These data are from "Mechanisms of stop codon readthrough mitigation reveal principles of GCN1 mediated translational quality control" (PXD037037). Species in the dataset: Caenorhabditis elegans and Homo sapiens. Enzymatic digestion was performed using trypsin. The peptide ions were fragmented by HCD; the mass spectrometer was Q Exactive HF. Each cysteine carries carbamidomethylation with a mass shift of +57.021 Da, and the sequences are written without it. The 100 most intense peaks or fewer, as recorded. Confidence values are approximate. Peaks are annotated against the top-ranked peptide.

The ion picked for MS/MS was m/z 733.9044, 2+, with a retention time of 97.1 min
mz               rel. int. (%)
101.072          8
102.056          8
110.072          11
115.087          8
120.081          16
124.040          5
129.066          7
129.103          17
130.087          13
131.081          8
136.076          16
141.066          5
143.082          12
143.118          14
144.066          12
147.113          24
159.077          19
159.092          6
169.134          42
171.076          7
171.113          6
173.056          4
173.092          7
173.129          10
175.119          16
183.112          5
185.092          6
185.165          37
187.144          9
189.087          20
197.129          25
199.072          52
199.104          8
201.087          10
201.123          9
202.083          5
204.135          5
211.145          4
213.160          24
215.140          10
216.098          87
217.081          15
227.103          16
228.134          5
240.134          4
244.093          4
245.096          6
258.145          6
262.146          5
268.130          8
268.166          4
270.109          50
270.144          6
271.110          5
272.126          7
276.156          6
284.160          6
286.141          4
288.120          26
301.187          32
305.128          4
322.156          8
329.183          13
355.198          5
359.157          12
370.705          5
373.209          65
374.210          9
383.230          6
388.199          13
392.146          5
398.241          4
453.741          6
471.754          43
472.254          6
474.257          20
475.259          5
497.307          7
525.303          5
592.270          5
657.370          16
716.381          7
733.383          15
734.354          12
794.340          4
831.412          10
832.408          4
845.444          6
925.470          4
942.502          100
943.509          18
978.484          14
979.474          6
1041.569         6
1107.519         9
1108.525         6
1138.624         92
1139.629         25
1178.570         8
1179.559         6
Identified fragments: 175.119 [y1+], 657.370 [y6+], 845.444 [y8+], 942.502 [y9+], 471.754 [y9++], 1041.569 [y10+], 1138.624 [y11+], 159.077 [b2+], 216.098 [b3+], 329.183 [b4+], 525.303 [b6+], 370.705 [y7-H2O++], 925.470 [y9-NH3+], 141.066 [b2-H2O+], 131.081 [a2+], 301.187 [a4+], 497.307 [a6+], 240.134 [int GIS-H2O], 258.145 [int GIS], 268.130 [int PST-H2O], 268.166 [int GLP], 284.160 [int VPS], 286.141 [int PST], 101.072 [imm(Q)], 472.254 [y9++ 13C], 943.509 [y9+ 13C], 1139.629 [y11+ 13C]
Candidates:
1. SAGLPVPSTPQGISR	99%
Formula: C63H107N19O21 | Mass error: +3.6 ppm | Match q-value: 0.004 | Protein match: Vitellogenin-6 (vit-6, P18948) | Position in protein: 49-63 | Taxon: Caenorhabditis elegans | Cleavage: one end was not made by the enzyme | Residues the ladder does not order: S1-A2, S8-T9, P10-S14